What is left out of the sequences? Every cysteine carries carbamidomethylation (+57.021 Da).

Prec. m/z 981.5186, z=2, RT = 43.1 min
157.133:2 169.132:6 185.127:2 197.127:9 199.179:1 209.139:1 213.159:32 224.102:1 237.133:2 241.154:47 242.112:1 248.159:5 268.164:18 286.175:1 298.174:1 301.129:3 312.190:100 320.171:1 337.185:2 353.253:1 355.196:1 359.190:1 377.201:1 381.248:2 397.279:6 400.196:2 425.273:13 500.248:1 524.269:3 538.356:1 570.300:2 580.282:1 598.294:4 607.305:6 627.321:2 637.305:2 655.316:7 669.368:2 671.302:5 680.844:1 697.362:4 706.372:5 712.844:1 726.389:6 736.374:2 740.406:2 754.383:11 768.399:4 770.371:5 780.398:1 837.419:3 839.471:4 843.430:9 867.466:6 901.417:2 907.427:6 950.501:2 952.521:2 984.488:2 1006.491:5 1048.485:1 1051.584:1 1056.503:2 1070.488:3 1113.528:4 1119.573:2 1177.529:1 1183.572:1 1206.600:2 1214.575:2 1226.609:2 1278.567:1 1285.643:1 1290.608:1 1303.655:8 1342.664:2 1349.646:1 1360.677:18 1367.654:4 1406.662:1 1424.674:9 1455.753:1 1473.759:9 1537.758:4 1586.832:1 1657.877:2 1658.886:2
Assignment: (+26)-TLAIIGPSLYHVM(ox)FETK
Probability correct: 0.85
Monoisotopic mass: 1961.0332 Da
Mass error: -5.4 ppm
Matched intensity: 77%
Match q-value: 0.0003
Protein match: Iron-containing alcohol dehydrogenase (Fjoh_0760, A5FLW9)
Protein positions: 282-298
Fragment matches: b3+ at 312.190, b2+ at 241.154, a2+ at 213.159, y12-CH4SO+ at 1360.677, internal-IGP at 268.164, b4+ at 425.273, y13-CH4SO+ at 1473.759, y7-CH4SO+ at 843.430, y12+ at 1424.674, y11-CH4SO+ at 1303.655, a4+ at 397.279, y5-CH4SO+ at 607.305, y7+ at 907.427, y2+ at 248.159, y8-CH4SO+ at 1006.491, y6-CH4SO+ at 706.372, y5+ at 671.302, y6+ at 770.371, internal-PSLYH at 598.294, internal-PSLYHV at 697.362, y13+ at 1537.758, y11+ at 1367.654, y8+ at 1070.488, y4+ at 524.269, internal-YH at 301.129, internal-LA-CO at 157.133, internal-YHV at 400.196, internal-HV at 237.133, y9-CH4SO+ at 1119.573, y15-CH4SO+ isotope at 1658.886, y15-CH4SO+ at 1657.877, internal-LA at 185.127, internal-IIGP at 381.248, y3-H2O+ at 359.190, y12-CH4SO++ at 680.844, y12++ at 712.844, internal-HV-CO at 209.139, y3+ at 377.201, internal-GPS at 242.112, internal-IGPS at 355.196, internal-PSL at 298.174, b5+ at 538.356, y12-H2O+ at 1406.662, internal-GPS-H2O at 224.102, y9+ at 1183.572, y11-H2O+ at 1349.646

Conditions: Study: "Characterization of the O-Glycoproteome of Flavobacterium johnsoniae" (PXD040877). Organism of origin: Flavobacterium johnsoniae UW101. The sample: strain: UW101; material: soluble fraction; extract: SDS-PAGE gel bands, trypsin digest. Digestion of the proteins employed trypsin. Measured on Orbitrap Fusion Lumos.